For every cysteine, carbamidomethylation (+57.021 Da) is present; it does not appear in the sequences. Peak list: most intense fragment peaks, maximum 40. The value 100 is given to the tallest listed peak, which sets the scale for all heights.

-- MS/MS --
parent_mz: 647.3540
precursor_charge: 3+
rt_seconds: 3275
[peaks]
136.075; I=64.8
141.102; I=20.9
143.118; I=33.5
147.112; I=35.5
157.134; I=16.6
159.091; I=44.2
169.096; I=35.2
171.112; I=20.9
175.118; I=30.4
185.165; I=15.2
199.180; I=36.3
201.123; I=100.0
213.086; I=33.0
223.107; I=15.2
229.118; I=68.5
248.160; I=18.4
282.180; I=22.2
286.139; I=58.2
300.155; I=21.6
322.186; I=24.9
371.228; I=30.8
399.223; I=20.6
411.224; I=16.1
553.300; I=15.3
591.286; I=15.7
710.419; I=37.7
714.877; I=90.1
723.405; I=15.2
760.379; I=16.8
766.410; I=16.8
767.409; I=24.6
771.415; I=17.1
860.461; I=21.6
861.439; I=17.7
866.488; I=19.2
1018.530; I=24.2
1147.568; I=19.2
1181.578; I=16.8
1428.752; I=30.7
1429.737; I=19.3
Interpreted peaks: 147.112 (y1 +K) | 248.160 (y2 +T) | 553.300 (y5 +AYA) | 723.405 (y7 +AV) | 860.461 (y8 +H) | 1018.530 (y10 +SA) | 1147.568 (y11 +E) | 1428.752 (y14 +PAL) | 714.877 (y14++) | 771.415 (y15++ +I) | 229.118 (b2 +VE) | 286.139 (b3 +G) | 399.223 (b4 +I) | 201.123 (a2) | 371.228 (a4) | 141.102 (internal PA-CO) | 143.118 (internal GI-CO) | 169.096 (internal PA) | 171.112 (internal GI) | 282.180 (internal IPA) | 300.155 (internal EGI) | 411.224 (internal PALE) | 136.075 (immonium Y)
Shortlist: {"VEGIIPALESAHAVAYATK": "confident"}
Calculated monoisotopic mass: 1939.0415 Da
Precursor error: -0.7 ppm
Share of listed intensity explained: 67%
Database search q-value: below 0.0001
Source protein: tryptophan synthase (TRPB, B7G4U3)
Species: Phaeodactylum tricornutum
Observed mass: 1939.040 Da

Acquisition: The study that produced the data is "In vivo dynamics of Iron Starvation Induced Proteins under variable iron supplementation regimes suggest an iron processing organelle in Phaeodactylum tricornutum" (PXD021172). In terms of species, the sample is from Phaeodactylum tricornutum. Conditions of this sample: material: cells. The digestion used trypsin. MS used: Q Exactive Plus.